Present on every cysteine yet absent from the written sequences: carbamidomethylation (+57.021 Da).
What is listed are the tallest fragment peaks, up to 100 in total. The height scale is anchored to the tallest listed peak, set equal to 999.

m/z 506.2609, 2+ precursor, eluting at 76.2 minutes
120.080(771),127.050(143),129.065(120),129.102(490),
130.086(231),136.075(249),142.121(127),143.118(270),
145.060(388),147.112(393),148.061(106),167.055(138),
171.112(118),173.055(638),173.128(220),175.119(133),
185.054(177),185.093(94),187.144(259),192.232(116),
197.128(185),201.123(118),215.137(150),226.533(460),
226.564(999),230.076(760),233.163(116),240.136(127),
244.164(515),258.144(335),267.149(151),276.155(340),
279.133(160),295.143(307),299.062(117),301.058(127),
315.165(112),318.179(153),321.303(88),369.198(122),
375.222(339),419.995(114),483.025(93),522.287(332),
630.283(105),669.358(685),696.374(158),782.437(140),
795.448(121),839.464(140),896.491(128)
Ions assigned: 147.112 -> y1 +K | 276.155 -> y2 +E | 375.222 -> y3 +V | 522.287 -> y4 +F | 669.358 -> y5 +F | 782.437 -> y6 +L | 839.464 -> y7 +G | 896.491 -> y8 +G | 173.055 -> b2 +DG | 230.076 -> b3 +G | 129.102 -> y1-H2O | 130.086 -> y1-NH3 | 258.144 -> y2-H2O | 145.060 -> a2 | 143.118 -> internal-GL-CO | 171.112 -> internal-GL | 267.149 -> internal-FF-CO | 295.143 -> internal-FF | 318.179 -> internal-GLF | 120.080 -> F immonium
Top hit: DGGLFFVEK 0.99
Chemical formula: C48H70N10O14
Share of listed intensity explained: 55%
Cleavages seen: 8 of 8
Source protein: PHP domain-containing protein (CBS1_01260, A0ABX5QPY0)
Location: 158-166
Species: Fervidobacterium changbaicum
Observed mass: 1010.507 Da
Order taken from the database: none

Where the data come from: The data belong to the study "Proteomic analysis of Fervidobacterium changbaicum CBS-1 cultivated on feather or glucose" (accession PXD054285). Sampled organism(s): Fervidobacterium changbaicum. The sample: strain: CBS-1; genome: CP026721. Digest: trypsin. The instrument used was Orbitrap Exploris 480.